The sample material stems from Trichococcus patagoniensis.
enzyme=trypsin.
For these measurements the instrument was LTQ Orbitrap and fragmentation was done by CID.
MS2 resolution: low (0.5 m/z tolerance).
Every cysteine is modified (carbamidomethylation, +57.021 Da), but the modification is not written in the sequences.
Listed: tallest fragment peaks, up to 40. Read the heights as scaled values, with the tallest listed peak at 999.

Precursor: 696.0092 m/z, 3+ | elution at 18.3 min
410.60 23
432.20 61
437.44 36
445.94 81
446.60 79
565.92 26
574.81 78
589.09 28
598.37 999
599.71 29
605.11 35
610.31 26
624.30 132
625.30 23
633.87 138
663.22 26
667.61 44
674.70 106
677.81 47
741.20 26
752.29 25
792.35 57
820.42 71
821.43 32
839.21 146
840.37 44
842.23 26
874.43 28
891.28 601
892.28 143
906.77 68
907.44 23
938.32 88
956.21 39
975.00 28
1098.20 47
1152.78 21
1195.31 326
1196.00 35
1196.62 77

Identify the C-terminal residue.
Arginine, R.

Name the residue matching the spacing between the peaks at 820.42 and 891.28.
The observed gap, 70.86, agrees with the residue mass of alanine (A), 71.04.

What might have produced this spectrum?
#1 HQKVVEVAPCVSM[Oxidation]SDEVR	firm, 99%

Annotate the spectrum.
{"605.11": "y5", "752.29": "y6 +M[Oxidation]", "839.21": "y7 +S", "938.32": "y8 +V", "1098.20": "y9 +C", "1195.31": "y10 +P", "598.37": "y10++", "633.87": "y11++ +A", "975.00": "y17++", "820.42": "b7", "891.28": "b8 +A", "574.81": "b10++ +PC", "624.30": "b11++ +V", "667.61": "b12++ +S", "741.20": "b13++ +M[Oxidation]", "842.23": "b15++ +SD", "906.77": "b16++ +E", "956.21": "b17++ +V", "445.94": "b8++ or b12+++", "674.70": "y12-NH3++ or y12-H2O++", "821.43": "b7 13C", "840.37": "y7 13C", "892.28": "b8 13C"}

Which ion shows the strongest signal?
m/z 598.37 = y10++; the last 10 residues (PCVSMSDEVR), charge 2+.

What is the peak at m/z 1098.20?
That's y9 at m/z 1098.20, in other words the last 9 residues (CVSMSDEVR), charge 1+.

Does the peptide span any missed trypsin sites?
1, namely after K3.